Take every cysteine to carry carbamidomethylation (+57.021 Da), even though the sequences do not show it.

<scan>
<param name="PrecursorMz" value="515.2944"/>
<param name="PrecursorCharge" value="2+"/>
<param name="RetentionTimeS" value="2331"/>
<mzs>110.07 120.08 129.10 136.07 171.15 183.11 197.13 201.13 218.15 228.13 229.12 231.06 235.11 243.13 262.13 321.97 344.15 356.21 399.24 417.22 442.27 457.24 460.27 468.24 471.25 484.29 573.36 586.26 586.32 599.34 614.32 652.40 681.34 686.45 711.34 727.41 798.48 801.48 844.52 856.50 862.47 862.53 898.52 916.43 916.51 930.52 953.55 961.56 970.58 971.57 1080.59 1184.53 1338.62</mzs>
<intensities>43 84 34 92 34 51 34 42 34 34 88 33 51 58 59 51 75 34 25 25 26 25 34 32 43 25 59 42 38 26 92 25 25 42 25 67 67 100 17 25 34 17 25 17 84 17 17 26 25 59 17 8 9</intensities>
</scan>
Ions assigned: y(2)+ 218.15, y(4)+ 460.27, y(5)+ 573.36, y(6)+ 686.45, y(7)+ 801.48, y(8)+ 916.51, b(2)+ 229.12, b(3)+ 344.15, y(1)-H2O+ 129.10, y(4)-H2O+ 442.27, b(6)-H2O+ 681.34, a(2)+ 201.13
Proposed peptide: LDDLLELAK [0.99]
PTMs: none
Molecular formula: C46H80N10O16
Theoretical neutral mass: 1028.5754 Da
Matched intensity: 30%
Bond coverage: 6 of 8
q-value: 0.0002
Neutral mass: 1028.574 Da
Order taken from the database: E6-L7, A8-K9

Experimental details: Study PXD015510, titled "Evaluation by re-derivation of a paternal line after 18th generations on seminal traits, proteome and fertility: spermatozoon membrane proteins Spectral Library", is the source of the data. The sample was prepared from Oryctolagus cuniculus cuniculus. The study asks whether 18 generations of selection for daily growth in a paternal rabbit line changed seminal traits, seminal plasma and sperm proteome, and fertility, comparing two groups re-derived from vitrified embryos. This dataset is the spectral library for spermatozoon membrane proteins, built from a pool of all membrane samples. Experimental condition: strain: paternal line R; material: spermatozoa. Cleaved with trypsin. Recorded on TripleTOF 5600.